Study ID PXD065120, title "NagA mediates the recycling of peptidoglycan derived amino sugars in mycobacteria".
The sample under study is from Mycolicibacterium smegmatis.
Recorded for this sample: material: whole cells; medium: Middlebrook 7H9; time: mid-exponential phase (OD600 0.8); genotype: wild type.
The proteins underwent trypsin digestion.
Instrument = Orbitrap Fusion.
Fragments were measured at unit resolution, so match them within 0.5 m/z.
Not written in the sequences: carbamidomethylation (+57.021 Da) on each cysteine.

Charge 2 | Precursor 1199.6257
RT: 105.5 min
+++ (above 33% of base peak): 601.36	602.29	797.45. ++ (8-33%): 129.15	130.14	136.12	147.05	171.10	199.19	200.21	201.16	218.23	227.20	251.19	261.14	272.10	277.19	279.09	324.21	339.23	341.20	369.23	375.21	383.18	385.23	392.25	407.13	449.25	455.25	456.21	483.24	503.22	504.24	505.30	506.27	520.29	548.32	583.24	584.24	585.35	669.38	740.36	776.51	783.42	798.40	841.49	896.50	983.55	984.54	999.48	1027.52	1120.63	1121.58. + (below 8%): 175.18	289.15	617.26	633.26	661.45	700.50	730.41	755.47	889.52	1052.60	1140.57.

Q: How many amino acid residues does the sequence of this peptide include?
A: Length: 20 residues.

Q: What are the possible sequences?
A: LGVDYLDLYLIHWPVPENNK (prob. 0.99)

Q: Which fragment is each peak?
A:
| m/z | ion |
|---|---|
| 601.36 | y5 |
| 602.29 | y5 isotope |
| 797.45 | y7 |
| 147.05 | y1 |
| 385.23 | b4 |
| 520.29 | a5 |
| 136.12 | immonium Y |
| 798.40 | y7 isotope |
| 129.15 | y1-H2O |
| 375.21 | y3 |
| 983.55 | y8 |
| 548.32 | b5 |
| 1120.63 | y9 |
| 261.14 | y2 |
| 776.51 | b7 |
| 984.54 | y8 isotope |
| 171.10 | b2 |
| 504.24 | y4 |
| 700.50 | y6 |
| 617.26 | y10++ |
| 755.47 | y12++ |
| 633.26 | a6 |
| 661.45 | b6 |
| 1052.60 | b9 |
| 889.52 | b8 |

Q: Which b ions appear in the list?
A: b2, b4, b5, b6, b7, b8 and b9.

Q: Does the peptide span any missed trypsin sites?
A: No missed cleavages.

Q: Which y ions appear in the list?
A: y1, y2, y3, y4, y5, y6, y7, y8, y9, y10 and y12.